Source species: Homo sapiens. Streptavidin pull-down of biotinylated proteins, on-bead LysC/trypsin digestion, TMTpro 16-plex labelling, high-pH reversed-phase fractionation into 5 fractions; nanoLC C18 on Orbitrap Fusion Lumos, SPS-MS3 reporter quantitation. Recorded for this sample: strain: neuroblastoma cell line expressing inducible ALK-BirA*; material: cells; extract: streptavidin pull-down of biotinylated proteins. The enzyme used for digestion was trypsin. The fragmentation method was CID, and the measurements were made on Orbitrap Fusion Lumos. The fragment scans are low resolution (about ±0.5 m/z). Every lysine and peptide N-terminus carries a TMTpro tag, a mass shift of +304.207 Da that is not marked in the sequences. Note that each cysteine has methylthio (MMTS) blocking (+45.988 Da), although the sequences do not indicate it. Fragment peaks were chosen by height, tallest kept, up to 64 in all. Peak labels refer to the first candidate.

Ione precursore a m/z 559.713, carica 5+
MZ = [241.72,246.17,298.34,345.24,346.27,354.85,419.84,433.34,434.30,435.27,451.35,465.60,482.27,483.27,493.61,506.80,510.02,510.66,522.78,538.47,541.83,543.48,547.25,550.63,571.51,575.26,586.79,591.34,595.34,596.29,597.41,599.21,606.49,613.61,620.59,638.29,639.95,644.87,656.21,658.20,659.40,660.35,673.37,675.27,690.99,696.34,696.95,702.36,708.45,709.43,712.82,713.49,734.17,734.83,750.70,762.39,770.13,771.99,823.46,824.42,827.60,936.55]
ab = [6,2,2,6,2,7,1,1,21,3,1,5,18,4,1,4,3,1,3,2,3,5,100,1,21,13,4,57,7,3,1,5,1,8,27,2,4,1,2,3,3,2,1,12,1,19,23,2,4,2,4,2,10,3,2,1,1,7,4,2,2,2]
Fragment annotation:
246.17: y_2
345.24: y_3
482.27: y_4
241.72: y_4++
595.34: y_5
708.45: y_6
354.85: y_6++
823.46: y_7
936.55: y_8
434.30: b_1
547.25: b_12+++
571.51: b_13+++
620.59: b_14+++
734.17: b_17+++
435.27: b_1 iso1
483.27: y_4 iso1
596.29: y_5 iso1
709.43: y_6 iso1
824.42: y_7 iso1
Peptide call: ETRPRPSQPSSLAM[Oxidation]LDLLHVAR - 99%
Modifications: oxidation on M14 | Matched intensity: 53% | Bond coverage: 10 of 21 | Protein match: ALK tyrosine kinase receptor (ALK, Q9UM73) | Order not shown by the fragments: T2-L12, A21-R22